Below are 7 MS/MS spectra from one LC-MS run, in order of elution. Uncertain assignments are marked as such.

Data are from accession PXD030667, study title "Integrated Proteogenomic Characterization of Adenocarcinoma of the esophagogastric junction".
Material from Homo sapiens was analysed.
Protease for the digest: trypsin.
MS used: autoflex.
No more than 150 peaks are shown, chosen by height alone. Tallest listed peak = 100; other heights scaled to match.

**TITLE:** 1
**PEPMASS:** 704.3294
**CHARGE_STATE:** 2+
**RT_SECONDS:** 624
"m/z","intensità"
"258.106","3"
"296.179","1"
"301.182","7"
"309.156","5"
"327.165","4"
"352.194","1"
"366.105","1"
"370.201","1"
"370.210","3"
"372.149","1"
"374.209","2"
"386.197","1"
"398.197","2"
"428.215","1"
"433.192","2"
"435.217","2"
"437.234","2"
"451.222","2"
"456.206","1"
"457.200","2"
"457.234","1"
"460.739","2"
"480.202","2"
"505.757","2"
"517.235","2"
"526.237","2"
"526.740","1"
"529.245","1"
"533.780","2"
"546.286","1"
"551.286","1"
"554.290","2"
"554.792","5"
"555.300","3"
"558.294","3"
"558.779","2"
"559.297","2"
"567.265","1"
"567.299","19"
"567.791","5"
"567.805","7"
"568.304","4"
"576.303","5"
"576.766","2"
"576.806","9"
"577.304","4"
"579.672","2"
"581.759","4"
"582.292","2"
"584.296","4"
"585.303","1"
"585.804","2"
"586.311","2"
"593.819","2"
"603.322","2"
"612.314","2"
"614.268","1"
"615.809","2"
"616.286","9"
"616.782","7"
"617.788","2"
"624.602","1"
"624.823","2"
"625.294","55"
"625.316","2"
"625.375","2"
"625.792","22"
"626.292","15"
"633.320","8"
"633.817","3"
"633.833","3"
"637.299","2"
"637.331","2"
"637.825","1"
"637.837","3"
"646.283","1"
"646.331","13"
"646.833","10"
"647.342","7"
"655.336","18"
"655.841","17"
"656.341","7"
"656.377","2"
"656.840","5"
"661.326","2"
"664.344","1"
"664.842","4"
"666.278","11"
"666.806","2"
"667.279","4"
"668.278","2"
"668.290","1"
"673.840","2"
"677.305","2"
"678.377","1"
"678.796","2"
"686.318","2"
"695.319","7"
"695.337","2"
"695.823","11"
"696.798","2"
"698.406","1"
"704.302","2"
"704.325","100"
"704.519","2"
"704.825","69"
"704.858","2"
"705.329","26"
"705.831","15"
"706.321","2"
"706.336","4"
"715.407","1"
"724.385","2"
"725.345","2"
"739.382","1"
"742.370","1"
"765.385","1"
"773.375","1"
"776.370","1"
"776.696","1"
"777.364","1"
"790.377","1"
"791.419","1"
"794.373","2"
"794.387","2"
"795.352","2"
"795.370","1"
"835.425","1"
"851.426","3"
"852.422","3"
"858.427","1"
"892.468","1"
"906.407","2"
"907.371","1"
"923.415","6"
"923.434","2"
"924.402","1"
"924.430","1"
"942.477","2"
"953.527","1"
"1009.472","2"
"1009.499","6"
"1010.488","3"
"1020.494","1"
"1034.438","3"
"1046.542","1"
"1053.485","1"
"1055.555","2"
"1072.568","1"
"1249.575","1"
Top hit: SAPTQEKPTS(+79.97)PGK
Conf.: very likely
Alternative assignments: none in contention
Mods: phosphorylation on S10 | Precursor error: -0.0 ppm | Stretches of unproven order: S1-A2, P8-S10, P11-K13
Interpreted peaks:
* 258.106 = internal-QE
* 301.182 = y3
* 309.156 = internal-PTQ-H2O
* 327.165 = internal-PTQ
* 366.105 = internal-PTS(+79.97)
* 370.210 = y4-H3PO4
* 456.206 = internal-PTQE
* 517.235 = y9-H2O++
* 526.237 = y9++
* 526.740 = y9++ iso1
* 576.303 = y11-H3PO4++
* 576.766 = y10++
* 582.292 = b12-H3PO4++
* 584.296 = internal-PTQEK
* 585.303 = internal-PTQEK iso1
* 614.268 = b6
* 616.286 = y11-H2O++
* 625.294 = y11++
* 625.792 = y11++ iso1
* 626.292 = y11++ iso2
* 655.336 = prec-H3PO4++
* 655.841 = prec-H3PO4++ iso1
* 656.341 = prec-H3PO4++ iso2
* 656.840 = prec-H3PO4++ iso3
* 666.278 = y6
* 667.279 = y6 iso1
* 668.278 = y6 iso2
* 695.319 = prec-H2O++
* 695.823 = prec-NH3++
* 704.325 = prec++
* 704.825 = prec++ iso1
* 705.329 = prec++ iso2
* 705.831 = prec++ iso3
* 725.345 = b7-NH3
* 742.370 = b7
* 776.370 = y7-H2O
* 777.364 = y7-NH3
* 794.387 = y7
* 906.407 = y8-NH3
* 923.415 = y8
* 923.434 = b9-NH3
* 924.430 = b9-NH3 iso1
* 1009.499 = b10-H3PO4
* 1034.438 = y9-NH3
* 1249.575 = y11

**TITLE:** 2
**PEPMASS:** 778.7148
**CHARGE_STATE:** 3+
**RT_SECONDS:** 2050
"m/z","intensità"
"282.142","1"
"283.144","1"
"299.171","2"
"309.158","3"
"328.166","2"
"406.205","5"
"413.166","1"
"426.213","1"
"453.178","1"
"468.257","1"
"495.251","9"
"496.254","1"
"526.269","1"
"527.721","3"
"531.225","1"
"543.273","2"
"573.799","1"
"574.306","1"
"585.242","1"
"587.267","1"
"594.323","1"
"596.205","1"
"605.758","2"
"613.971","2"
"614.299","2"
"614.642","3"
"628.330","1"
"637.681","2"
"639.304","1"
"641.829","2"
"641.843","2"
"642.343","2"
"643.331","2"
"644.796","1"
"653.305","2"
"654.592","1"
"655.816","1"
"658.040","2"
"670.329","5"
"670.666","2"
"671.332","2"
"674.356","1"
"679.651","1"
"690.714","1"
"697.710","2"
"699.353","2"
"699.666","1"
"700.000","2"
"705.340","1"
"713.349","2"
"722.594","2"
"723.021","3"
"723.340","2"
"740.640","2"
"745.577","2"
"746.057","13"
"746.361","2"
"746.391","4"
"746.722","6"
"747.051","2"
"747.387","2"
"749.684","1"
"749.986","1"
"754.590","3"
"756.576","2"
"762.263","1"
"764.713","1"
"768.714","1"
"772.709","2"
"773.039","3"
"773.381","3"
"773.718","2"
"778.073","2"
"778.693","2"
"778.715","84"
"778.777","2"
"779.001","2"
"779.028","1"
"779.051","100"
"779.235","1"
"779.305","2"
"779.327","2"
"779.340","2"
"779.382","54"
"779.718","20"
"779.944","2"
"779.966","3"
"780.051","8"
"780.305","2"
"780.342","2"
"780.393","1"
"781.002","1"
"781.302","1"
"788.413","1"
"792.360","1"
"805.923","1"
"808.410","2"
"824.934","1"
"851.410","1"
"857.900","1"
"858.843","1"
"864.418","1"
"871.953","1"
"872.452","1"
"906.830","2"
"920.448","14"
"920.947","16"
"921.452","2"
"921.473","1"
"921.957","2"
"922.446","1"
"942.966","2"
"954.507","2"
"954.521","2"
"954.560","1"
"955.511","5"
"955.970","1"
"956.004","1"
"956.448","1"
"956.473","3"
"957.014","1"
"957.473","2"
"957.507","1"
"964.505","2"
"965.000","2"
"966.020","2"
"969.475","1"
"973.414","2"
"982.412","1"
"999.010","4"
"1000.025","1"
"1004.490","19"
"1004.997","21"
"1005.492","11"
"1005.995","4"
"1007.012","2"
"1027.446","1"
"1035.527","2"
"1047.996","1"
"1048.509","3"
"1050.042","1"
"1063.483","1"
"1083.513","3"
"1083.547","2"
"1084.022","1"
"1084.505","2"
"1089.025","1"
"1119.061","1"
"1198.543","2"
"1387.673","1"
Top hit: PAASPAPPPSRPSS(+79.97)PVHVAFER
Conf.: likely
Alternative assignments: PAASPAPPPSRPS(+79.97)SPVHVAFER (long shot); PAASPAPPPS(+79.97)RPSSPVHVAFER (long shot)
Same sequence; the site is what is uncertain.
Interpreted peaks (top candidate):
* 309.158 = b4-H2O
* 406.205 = b5-H2O
* 495.251 = b6
* 496.254 = b6 iso1
* 641.829 = b14-H3PO4++
* 644.796 = y11-NH3++
* 653.305 = y11++
* 746.057 = prec-H3PO4+++
* 746.361 = y21+++
* 746.391 = prec-H3PO4+++ iso1
* 746.722 = prec-H3PO4+++ iso2
* 747.051 = prec-H3PO4+++ iso3
* 772.709 = prec-H2O+++
* 773.039 = prec-NH3+++
* 778.715 = prec+++
* 808.410 = b17-H3PO4++
* 920.448 = y16++
* 920.947 = y16++ iso1
* 921.452 = y16++ iso2
* 921.957 = y16++ iso3
* 954.521 = y8
* 955.511 = y18-H3PO4++
* 955.970 = y17++
* 956.473 = y17++ iso1
* 999.010 = y19-H3PO4++
* 1004.490 = y18++
* 1004.997 = y18++ iso1
* 1005.492 = y18++ iso2
* 1005.995 = y18++ iso3
* 1047.996 = y19++
* 1083.513 = y20++
* 1084.022 = y20++ iso1
* 1119.061 = y21++

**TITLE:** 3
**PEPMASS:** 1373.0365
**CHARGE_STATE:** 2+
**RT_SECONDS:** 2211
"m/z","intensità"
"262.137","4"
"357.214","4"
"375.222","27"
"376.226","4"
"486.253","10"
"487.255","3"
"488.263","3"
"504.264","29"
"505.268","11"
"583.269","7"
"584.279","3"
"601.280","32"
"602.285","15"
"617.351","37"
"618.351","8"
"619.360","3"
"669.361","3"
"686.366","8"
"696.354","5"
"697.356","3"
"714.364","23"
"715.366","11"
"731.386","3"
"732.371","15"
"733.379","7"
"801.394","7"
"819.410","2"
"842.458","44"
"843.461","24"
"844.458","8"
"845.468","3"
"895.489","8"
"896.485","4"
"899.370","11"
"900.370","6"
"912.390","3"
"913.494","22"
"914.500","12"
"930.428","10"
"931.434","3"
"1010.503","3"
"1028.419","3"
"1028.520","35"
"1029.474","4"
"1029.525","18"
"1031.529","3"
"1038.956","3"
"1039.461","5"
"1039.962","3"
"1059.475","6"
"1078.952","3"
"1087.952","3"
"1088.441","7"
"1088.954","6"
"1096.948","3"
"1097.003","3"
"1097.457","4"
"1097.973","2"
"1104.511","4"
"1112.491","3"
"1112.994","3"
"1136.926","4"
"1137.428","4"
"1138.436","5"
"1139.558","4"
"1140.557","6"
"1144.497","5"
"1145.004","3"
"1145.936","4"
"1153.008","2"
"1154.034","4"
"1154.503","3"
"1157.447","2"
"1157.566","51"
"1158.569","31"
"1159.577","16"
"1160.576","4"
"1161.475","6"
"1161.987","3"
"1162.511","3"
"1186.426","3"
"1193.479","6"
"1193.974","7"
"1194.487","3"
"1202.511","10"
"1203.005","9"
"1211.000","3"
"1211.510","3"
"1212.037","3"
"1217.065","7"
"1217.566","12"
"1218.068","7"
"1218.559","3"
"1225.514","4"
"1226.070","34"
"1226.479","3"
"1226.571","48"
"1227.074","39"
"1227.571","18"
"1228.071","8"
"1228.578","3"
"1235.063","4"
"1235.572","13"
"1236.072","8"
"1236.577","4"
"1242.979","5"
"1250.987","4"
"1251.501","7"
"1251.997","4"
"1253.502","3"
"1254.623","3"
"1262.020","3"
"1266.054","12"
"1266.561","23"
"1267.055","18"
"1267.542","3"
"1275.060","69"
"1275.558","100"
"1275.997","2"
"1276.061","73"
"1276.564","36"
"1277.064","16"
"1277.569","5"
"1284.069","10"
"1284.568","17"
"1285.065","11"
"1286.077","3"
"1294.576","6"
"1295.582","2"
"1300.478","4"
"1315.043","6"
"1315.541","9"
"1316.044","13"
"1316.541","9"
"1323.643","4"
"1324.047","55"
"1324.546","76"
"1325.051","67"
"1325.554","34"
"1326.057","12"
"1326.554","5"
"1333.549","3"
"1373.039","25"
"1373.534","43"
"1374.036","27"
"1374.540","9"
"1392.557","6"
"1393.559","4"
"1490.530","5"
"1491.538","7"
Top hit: KVEEDLKADEPS(+79.97)S(+79.97)EES(+79.97)DLEIDK
Conf.: near certain
Alternative assignments: none in contention
Mods: phosphorylation on S12, phosphorylation on S13 and phosphorylation on S16 | Precursor error: -2.1 ppm | Stretches of unproven order: K1-E3, D21-K22
Interpreted peaks:
* 262.137 = y2
* 357.214 = b3
* 375.222 = y3
* 376.226 = y3 iso1
* 486.253 = b4
* 487.255 = b4 iso1
* 504.264 = y4
* 505.268 = y4 iso1
* 583.269 = b5-H2O
* 601.280 = b5
* 602.285 = b5 iso1
* 617.351 = y5
* 618.351 = y5 iso1
* 619.360 = y5 iso2
* 686.366 = a6
* 696.354 = b6-H2O
* 697.356 = b6-H2O iso1
* 714.364 = b6
* 715.366 = b6 iso1
* 732.371 = y6
* 733.379 = y6 iso1
* 801.394 = y7-H3PO4
* 842.458 = b7
* 843.461 = b7 iso1
* 844.458 = b7 iso2
* 845.468 = b7 iso3
* 895.489 = b8-H2O
* 896.485 = b8-H2O iso1
* 899.370 = y7
* 900.370 = y7 iso1
* 913.494 = b8
* 914.500 = b8 iso1
* 930.428 = y8-H3PO4
* 931.434 = y8-H3PO4 iso1
* 1010.503 = b9-H2O
* 1028.419 = y8
* 1028.520 = b9
* 1029.525 = b9 iso1
* 1059.475 = y9-H3PO4
* 1136.926 = b19-H3PO4++
* 1137.428 = b19-H3PO4++ iso1
* 1139.558 = b10-H2O
* 1145.936 = y19-H3PO4++
* 1157.447 = y9
* 1157.566 = b10
* 1158.569 = b10 iso1
* 1159.577 = b10 iso2
* 1160.576 = b10 iso3
* 1186.426 = y19-NH3++
* 1193.479 = b20-H3PO4++
* 1193.974 = b20-H3PO4++ iso1
* 1226.479 = y10-H3PO4
* 1250.987 = b21-H3PO4++
* 1254.623 = b11
* 1300.478 = y21-NH3++
* 1323.643 = b12-H3PO4
* 1324.047 = prec-H3PO4++
* 1324.546 = prec-H3PO4++ iso1
* 1325.051 = prec-H3PO4++ iso2
* 1325.554 = prec-H3PO4++ iso3
* 1373.039 = prec++
* 1373.534 = prec++ iso1
* 1374.036 = prec++ iso2
* 1374.540 = prec++ iso3
* 1490.530 = y12-H3PO4
* 1491.538 = y12-H3PO4 iso1

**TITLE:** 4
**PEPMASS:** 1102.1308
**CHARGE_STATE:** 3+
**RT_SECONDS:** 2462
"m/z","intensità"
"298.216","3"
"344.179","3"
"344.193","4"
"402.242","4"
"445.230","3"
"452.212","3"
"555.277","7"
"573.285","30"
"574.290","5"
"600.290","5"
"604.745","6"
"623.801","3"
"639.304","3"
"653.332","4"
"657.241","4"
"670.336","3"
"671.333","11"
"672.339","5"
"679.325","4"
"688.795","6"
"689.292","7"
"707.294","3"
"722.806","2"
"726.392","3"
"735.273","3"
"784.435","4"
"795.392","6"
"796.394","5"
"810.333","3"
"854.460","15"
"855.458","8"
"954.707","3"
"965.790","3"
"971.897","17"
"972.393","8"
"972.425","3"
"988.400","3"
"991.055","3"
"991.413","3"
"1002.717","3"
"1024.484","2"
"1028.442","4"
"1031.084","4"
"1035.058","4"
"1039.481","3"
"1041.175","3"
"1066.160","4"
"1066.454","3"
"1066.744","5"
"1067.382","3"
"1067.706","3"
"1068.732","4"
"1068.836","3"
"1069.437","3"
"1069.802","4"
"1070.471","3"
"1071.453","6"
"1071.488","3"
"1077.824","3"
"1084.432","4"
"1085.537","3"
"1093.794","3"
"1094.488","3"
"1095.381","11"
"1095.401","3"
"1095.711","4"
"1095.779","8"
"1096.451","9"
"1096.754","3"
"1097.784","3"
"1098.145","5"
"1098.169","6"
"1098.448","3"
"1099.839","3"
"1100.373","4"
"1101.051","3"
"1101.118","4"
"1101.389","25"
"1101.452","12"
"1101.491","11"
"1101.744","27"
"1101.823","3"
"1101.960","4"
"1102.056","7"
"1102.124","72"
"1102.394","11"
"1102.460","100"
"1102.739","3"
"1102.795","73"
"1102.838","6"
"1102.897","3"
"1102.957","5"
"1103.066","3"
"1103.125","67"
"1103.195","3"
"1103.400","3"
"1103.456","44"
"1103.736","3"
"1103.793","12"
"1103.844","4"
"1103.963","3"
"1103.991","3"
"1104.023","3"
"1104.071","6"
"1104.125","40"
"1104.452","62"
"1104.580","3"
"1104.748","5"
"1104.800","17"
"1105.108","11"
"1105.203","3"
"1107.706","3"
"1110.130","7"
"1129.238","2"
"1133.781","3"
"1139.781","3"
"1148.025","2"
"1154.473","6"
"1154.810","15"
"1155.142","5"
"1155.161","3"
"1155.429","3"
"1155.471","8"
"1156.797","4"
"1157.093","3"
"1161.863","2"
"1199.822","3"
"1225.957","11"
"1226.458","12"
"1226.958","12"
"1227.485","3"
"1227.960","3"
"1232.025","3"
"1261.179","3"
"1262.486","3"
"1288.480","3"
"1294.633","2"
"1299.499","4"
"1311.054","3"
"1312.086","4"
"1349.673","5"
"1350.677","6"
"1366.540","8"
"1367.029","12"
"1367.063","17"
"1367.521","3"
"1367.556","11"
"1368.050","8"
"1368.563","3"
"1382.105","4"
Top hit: TLETQPLAPDC(+57.02)C(+57.02)PSDQDPAPAHPS(+79.97)PHASPM
Conf.: likely
Alternative assignments: TLETQPLAPDC(+57.02)C(+57.02)PSDQDPAPAHPSPHAS(+79.97)PM (long shot)
Same sequence; the site is what is uncertain.
Interpreted peaks (top candidate):
* 344.179 = b3
* 445.230 = b4
* 555.277 = b5-H2O
* 573.285 = b5
* 574.290 = b5 iso1
* 604.745 = y11++
* 670.336 = b6
* 688.795 = y13++
* 689.292 = y13++ iso1
* 810.333 = y15++
* 854.460 = b8
* 855.458 = b8 iso1
* 1096.451 = prec-NH3+++
* 1102.124 = prec+++
* 1102.460 = prec+++ iso1
* 1102.795 = prec+++ iso2
* 1225.957 = y22++
* 1226.458 = y22++ iso1
* 1226.958 = y22++ iso2
* 1366.540 = y25++

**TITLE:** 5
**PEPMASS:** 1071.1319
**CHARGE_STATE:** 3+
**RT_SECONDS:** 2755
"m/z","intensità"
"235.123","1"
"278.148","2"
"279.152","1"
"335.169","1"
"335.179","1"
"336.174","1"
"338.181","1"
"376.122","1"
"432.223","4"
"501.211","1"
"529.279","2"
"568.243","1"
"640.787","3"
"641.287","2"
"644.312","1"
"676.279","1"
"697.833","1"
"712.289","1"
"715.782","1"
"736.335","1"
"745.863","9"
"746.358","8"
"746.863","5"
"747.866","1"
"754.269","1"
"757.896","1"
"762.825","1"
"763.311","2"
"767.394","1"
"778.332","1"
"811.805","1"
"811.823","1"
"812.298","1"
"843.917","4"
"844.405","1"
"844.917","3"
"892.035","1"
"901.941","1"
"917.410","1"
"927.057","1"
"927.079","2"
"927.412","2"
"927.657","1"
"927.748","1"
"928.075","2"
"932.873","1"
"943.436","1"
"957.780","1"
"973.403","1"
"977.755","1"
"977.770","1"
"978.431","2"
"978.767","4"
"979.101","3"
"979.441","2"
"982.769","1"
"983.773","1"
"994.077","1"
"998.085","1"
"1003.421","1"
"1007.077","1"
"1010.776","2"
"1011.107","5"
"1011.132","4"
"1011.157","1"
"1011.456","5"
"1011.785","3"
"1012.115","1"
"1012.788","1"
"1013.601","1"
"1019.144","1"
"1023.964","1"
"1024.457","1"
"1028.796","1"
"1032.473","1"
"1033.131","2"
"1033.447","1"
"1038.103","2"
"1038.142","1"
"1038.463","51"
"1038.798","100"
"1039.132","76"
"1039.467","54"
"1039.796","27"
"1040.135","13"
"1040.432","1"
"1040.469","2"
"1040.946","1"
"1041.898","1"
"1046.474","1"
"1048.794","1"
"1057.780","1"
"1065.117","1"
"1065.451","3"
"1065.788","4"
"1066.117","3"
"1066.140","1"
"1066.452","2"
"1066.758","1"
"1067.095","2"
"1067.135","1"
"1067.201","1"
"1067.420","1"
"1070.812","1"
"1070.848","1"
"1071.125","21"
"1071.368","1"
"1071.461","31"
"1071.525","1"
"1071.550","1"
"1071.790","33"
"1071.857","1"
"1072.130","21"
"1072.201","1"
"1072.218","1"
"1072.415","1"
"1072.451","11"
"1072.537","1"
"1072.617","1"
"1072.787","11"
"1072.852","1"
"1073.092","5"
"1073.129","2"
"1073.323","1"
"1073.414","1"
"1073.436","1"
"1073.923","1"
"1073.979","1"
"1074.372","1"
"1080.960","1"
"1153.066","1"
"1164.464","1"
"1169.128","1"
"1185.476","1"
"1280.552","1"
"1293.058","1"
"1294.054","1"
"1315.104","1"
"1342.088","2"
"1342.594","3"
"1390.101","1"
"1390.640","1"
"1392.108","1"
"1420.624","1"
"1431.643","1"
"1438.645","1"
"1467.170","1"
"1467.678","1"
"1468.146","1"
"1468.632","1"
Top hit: T(+79.97)PPGPPPPDDDEDDPVPLPVSGDKEEDAPH
Conf.: likely
Alternative assignments: none in contention
Interpreted peaks:
* 278.148 = b3-H3PO4
* 279.152 = b3-H3PO4 iso1
* 335.169 = b4-H3PO4
* 376.122 = b3
* 432.223 = b5-H3PO4
* 529.279 = b6-H3PO4
* 568.243 = y5
* 640.787 = y12++
* 641.287 = y12++ iso1
* 745.863 = y14++
* 746.358 = y14++ iso1
* 746.863 = y14++ iso2
* 843.917 = y16++
* 978.431 = y28+++
* 978.767 = y28+++ iso1
* 979.101 = y28+++ iso2
* 979.441 = y28+++ iso3
* 1038.463 = prec-H3PO4+++
* 1038.798 = prec-H3PO4+++ iso1
* 1039.132 = prec-H3PO4+++ iso2
* 1039.467 = prec-H3PO4+++ iso3
* 1065.117 = prec-H2O+++
* 1065.451 = prec-NH3+++
* 1065.788 = prec-NH3+++ iso1
* 1066.117 = prec-NH3+++ iso2
* 1066.452 = prec-NH3+++ iso3
* 1071.125 = prec+++
* 1071.461 = prec+++ iso1
* 1071.790 = prec+++ iso2
* 1072.130 = prec+++ iso3
* 1080.960 = y20++
* 1280.552 = y12
* 1293.058 = y24++
* 1390.101 = y26++
* 1467.170 = y28++
* 1467.678 = y28++ iso1

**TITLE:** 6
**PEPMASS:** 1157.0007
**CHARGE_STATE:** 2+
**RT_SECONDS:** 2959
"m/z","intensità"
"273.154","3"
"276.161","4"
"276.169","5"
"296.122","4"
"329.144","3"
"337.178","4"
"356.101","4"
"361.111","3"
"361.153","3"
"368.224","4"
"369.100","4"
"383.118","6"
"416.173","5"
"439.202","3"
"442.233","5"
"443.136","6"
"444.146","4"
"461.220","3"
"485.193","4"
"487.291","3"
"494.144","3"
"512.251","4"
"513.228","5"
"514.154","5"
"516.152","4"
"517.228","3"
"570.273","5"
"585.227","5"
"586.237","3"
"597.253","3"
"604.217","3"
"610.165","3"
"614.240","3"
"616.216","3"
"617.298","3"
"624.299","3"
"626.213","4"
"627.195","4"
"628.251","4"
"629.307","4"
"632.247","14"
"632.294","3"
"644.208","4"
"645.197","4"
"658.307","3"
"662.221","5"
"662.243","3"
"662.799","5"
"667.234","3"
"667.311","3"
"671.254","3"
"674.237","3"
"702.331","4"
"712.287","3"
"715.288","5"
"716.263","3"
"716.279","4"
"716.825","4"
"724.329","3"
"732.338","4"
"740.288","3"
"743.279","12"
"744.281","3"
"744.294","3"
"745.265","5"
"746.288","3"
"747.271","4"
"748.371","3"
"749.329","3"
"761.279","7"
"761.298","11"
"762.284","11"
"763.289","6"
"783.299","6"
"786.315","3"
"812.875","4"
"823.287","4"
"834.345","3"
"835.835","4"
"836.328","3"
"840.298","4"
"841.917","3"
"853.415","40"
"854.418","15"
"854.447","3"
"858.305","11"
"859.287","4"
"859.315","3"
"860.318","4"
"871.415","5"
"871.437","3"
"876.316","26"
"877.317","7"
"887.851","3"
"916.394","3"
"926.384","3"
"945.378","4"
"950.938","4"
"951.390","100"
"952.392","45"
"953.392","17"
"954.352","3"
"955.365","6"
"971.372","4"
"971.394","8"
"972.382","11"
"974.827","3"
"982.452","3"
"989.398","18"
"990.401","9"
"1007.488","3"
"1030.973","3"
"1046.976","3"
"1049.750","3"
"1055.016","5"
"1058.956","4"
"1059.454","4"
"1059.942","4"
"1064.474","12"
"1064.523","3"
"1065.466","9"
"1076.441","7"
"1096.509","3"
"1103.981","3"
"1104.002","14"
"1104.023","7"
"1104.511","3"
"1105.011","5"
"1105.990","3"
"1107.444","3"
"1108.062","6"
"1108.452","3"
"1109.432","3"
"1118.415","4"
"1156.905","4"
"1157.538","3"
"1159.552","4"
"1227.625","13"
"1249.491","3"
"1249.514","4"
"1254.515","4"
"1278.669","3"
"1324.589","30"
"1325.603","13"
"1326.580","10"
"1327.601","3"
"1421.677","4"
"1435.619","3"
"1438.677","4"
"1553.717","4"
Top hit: EEDSSNVDLPYIPAENS(+79.97)PTR
Conf.: very likely
Alternative assignments: none in contention
Mods: phosphorylation on S17 | Precursor error: +1.0 ppm | Stretches of unproven order: E1-N6, P10-Y11, P13-A14, E15-P18, T19-R20
Interpreted peaks:
* 276.169 = y2
* 329.144 = internal-NVD
* 356.101 = b3-H2O
* 416.173 = internal-SNVD
* 442.233 = y4-H3PO4
* 443.136 = b4-H2O
* 487.291 = internal-LPYI
* 644.208 = b6-H2O
* 645.197 = b6-NH3
* 662.221 = b6
* 662.799 = y11++
* 743.279 = b7-H2O
* 744.281 = b7-H2O iso1
* 761.298 = b7
* 783.299 = y6
* 853.415 = y8-H3PO4
* 854.418 = y8-H3PO4 iso1
* 858.305 = b8-H2O
* 859.287 = b8-NH3
* 859.315 = b8-H2O iso1
* 876.316 = b8
* 877.317 = b8 iso1
* 951.390 = y8
* 952.392 = y8 iso1
* 953.392 = y8 iso2
* 971.394 = b9-H2O
* 972.382 = b9-NH3
* 989.398 = b9
* 990.401 = b9 iso1
* 1064.474 = y9
* 1249.514 = b11
* 1324.589 = y11
* 1325.603 = y11 iso1

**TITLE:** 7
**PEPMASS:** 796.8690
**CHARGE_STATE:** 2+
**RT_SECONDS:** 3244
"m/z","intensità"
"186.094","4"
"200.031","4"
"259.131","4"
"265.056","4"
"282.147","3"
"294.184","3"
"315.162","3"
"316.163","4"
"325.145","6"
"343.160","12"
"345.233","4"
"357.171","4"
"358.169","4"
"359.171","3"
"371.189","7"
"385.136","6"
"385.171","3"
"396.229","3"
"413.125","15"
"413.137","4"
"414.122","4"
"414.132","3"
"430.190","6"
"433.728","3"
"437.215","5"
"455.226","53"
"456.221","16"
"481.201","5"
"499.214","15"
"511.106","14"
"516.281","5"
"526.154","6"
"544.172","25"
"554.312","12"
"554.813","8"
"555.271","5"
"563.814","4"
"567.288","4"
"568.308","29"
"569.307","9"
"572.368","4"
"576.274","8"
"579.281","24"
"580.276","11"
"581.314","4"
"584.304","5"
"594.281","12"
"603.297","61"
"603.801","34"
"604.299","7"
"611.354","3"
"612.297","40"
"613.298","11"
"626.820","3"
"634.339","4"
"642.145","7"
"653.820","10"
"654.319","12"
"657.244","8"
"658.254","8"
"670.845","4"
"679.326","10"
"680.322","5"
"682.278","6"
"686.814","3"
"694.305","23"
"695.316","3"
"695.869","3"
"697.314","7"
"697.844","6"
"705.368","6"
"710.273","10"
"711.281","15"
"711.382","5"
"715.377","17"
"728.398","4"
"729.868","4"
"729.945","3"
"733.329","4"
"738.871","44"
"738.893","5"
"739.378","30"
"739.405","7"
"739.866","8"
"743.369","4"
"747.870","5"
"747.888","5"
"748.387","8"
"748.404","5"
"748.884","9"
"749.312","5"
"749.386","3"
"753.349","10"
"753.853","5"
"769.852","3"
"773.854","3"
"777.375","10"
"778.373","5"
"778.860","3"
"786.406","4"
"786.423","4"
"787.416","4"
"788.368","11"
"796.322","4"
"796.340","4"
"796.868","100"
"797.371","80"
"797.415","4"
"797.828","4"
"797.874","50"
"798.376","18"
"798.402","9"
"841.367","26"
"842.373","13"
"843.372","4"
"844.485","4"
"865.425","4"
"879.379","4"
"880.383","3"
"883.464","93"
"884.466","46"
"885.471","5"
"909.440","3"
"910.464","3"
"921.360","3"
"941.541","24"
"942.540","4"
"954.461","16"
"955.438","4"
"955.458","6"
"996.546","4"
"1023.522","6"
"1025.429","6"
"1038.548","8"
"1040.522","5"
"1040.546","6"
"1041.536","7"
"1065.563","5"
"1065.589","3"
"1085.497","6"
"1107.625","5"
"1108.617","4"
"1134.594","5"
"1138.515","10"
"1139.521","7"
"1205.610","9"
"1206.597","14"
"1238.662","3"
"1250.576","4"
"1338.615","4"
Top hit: SPASSS(+79.97)LPAFLPTTH
Conf.: very likely
Alternative assignments: SPASS(+79.97)SLPAFLPTTH (long shot)
Same sequence; the site is what is uncertain.
Mods: phosphorylation on S6 | Precursor error: -3.1 ppm | Stretches of unproven order: P2-S4, T13-H15
Interpreted peaks (top candidate):
* 315.162 = a4
* 316.163 = internal-PAF
* 325.145 = b4-H2O
* 343.160 = b4
* 358.169 = y3
* 430.190 = b5
* 437.215 = y4-H2O
* 455.226 = y4
* 499.214 = b6-H3PO4
* 568.308 = y5
* 569.307 = y5 iso1
* 612.297 = b7-H3PO4
* 613.298 = b7-H3PO4 iso1
* 682.278 = a7
* 710.273 = b7
* 715.377 = y6
* 747.888 = prec-H3PO4++
* 753.349 = y14++
* 753.853 = y14++ iso1
* 786.406 = y7
* 796.868 = prec++
* 797.371 = prec++ iso1
* 797.874 = prec++ iso2
* 798.376 = prec++ iso3
* 883.464 = y8
* 884.466 = y8 iso1
* 885.471 = y8 iso2
* 996.546 = y9
* 1025.429 = b10
* 1040.546 = b11-H3PO4
* 1065.563 = y10-H3PO4
* 1138.515 = b11
* 1139.521 = b11 iso1
* 1250.576 = y11